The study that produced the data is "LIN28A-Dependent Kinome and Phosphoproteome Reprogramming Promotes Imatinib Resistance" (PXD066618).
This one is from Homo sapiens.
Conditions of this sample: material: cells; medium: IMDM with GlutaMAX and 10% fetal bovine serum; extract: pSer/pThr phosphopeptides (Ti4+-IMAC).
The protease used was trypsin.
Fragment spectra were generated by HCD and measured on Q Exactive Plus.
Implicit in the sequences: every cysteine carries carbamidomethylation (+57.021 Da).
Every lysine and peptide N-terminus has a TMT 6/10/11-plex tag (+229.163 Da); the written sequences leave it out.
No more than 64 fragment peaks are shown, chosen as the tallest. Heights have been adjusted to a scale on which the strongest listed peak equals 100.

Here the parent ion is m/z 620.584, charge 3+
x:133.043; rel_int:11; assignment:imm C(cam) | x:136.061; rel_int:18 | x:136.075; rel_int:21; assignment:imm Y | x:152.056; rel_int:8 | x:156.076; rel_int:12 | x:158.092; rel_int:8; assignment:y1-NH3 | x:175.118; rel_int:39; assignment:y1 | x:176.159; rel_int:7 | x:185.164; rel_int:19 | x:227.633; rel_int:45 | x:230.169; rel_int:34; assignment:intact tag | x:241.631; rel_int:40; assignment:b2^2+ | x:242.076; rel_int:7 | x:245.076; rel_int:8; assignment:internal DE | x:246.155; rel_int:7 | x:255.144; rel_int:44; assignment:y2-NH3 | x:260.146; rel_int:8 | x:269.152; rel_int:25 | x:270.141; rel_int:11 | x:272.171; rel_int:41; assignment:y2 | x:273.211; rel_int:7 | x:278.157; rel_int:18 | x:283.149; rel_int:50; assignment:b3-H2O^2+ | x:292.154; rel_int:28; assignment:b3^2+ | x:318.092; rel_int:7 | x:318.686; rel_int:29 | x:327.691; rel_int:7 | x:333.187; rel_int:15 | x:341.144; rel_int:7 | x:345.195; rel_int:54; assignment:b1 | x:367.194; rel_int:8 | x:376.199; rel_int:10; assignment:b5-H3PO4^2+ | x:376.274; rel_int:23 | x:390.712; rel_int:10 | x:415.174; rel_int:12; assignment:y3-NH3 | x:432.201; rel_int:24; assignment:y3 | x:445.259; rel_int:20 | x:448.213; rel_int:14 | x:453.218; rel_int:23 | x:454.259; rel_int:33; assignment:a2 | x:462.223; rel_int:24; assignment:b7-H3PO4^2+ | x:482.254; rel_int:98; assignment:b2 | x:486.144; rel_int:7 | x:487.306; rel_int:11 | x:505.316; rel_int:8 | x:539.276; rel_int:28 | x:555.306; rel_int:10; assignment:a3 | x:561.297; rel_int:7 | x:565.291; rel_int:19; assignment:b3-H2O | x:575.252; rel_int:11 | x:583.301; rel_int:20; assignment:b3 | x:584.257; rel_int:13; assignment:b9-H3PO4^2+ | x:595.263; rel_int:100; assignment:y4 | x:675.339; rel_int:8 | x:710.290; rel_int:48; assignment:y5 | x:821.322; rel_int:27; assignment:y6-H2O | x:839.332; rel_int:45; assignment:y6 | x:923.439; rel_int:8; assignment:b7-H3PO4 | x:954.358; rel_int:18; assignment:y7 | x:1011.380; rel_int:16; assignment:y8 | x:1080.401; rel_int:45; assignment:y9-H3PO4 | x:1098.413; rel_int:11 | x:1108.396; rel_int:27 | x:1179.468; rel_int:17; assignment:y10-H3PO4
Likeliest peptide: DHTVS(+79.97)GDEDYCPR (prob. 98%)
Formula: C70[13C]4H112N20[15N]O31PS | Theoretical neutral mass: 1858.7396 Da | Species: Homo sapiens